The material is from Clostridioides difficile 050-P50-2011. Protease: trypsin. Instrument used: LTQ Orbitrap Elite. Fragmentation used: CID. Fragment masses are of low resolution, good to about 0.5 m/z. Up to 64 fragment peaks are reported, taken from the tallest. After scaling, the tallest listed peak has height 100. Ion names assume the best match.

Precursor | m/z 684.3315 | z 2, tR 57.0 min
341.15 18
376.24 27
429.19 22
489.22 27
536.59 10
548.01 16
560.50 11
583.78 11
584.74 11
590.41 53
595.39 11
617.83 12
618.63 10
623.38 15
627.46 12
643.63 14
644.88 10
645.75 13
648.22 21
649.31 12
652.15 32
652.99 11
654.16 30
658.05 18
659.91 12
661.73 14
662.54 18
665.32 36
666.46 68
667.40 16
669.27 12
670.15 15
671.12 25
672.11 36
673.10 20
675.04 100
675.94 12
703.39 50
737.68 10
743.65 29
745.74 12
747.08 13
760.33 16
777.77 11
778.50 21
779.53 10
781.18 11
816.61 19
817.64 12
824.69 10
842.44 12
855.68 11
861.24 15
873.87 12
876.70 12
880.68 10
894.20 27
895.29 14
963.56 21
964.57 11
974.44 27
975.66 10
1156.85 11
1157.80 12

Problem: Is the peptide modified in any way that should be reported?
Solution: Yes, it has oxidation on M5.

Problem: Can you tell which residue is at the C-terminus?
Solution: K, lysine.

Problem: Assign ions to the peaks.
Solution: 376.24 is y3, 489.22 is y4, 590.41 is y5, 703.39 is y6, 816.61 is y7, 963.56 is y8, 548.01 is y9²⁺, 665.32 is b6, 778.50 is b7, 760.33 is b7-H2O, 974.44 is b9-H2O, 675.04 is parent-H2O²⁺, 779.53 is b7 iso1, 817.64 is y7 iso1, 964.57 is y8 iso1

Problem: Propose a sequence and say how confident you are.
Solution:
1. SDAMM[+15.9949]ILTIDNK, probability 95%

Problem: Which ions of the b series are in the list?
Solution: b6 and b7.